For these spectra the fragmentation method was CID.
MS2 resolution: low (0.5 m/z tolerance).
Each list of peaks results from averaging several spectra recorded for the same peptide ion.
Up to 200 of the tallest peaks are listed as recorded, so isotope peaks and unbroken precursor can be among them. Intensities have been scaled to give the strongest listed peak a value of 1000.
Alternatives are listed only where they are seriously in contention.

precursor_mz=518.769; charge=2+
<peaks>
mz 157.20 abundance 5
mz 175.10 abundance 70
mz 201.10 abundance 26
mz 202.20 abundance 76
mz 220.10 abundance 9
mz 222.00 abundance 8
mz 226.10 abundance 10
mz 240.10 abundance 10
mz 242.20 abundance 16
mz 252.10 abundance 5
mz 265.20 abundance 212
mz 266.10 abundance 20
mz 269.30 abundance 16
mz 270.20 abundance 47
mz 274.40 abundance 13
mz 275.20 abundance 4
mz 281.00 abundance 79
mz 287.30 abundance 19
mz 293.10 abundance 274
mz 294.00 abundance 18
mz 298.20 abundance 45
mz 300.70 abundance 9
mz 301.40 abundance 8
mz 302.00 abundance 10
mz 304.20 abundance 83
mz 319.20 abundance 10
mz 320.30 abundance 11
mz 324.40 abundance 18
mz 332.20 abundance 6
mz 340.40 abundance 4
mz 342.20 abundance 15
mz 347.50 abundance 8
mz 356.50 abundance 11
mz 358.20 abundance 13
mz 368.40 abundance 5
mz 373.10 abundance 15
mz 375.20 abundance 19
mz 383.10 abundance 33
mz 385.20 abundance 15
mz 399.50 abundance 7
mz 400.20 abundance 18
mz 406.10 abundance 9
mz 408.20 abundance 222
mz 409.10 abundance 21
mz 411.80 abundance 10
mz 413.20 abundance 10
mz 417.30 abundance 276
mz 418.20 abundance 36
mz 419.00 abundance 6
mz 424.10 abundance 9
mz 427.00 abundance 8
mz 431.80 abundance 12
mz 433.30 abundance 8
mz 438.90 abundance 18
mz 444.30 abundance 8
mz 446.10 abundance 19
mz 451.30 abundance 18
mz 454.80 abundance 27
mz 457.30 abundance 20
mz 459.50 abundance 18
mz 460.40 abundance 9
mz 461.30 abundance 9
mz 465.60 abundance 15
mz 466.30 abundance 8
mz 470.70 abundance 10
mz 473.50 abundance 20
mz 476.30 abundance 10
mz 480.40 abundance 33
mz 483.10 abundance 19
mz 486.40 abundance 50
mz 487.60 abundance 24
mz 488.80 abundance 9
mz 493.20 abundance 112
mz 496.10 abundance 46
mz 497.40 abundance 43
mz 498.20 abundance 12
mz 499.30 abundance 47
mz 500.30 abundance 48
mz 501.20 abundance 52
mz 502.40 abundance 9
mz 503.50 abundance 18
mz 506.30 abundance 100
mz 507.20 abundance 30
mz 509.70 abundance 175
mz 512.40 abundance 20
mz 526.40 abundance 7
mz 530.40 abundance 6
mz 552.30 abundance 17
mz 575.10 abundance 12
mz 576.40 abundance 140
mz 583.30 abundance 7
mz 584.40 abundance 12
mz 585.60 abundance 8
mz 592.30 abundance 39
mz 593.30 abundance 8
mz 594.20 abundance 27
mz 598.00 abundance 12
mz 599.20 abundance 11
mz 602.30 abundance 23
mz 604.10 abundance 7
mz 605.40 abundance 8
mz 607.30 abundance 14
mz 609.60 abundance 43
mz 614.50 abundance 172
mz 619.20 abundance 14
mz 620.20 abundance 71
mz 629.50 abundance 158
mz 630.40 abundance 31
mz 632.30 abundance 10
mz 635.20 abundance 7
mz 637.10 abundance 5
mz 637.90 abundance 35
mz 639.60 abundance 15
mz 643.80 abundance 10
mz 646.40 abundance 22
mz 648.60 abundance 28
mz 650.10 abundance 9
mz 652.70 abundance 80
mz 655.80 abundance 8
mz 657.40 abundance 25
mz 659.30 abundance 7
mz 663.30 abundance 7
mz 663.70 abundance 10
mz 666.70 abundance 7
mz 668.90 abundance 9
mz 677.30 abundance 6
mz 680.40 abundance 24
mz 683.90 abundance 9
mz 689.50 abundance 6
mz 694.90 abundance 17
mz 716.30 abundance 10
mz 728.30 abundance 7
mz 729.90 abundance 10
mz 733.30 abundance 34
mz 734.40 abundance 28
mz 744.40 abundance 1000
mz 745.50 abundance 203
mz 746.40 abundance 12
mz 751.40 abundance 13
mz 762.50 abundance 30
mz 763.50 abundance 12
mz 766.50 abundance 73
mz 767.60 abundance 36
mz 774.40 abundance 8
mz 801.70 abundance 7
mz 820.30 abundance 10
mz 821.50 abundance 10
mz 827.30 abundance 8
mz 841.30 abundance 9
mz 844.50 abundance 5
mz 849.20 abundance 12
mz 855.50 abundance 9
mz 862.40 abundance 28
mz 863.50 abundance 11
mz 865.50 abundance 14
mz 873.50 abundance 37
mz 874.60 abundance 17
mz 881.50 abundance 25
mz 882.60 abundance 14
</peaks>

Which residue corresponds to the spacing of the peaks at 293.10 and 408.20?
The gap equals 115.10 and corresponds to aspartate (D), which has a residue mass of 115.03.

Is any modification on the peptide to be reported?
None to report.

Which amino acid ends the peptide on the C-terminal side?
Arginine, R.

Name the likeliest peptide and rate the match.
- YEDIVLER: 99%

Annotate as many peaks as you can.
175.10: y1; 304.20: y2; 417.30: y3; 629.50: y5; 744.40: y6; 873.50: y7; 293.10: b2; 408.20: b3; 733.30: b6; 862.40: b7; 499.30: y4-NH3; 602.30: b5-H2O; 265.20: a2; 493.20: a4; 592.30: a5; 509.70: precursor-H2O^2; 409.10: b3 13C; 418.20: y3 13C; 630.40: y5 13C; 745.50: y6 13C; 863.50: b7 13C; 874.60: y7 13C

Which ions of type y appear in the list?
y1, y2, y3, y5, y6 and y7.

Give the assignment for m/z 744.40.
The ion y6 gives the peak at m/z 744.40; it corresponds to the last 6 residues (DIVLER), charge 1+.

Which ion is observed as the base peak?
m/z 744.40: y6, the last 6 residues (DIVLER), charge 1+.

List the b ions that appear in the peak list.
b2, b3, b6 and b7.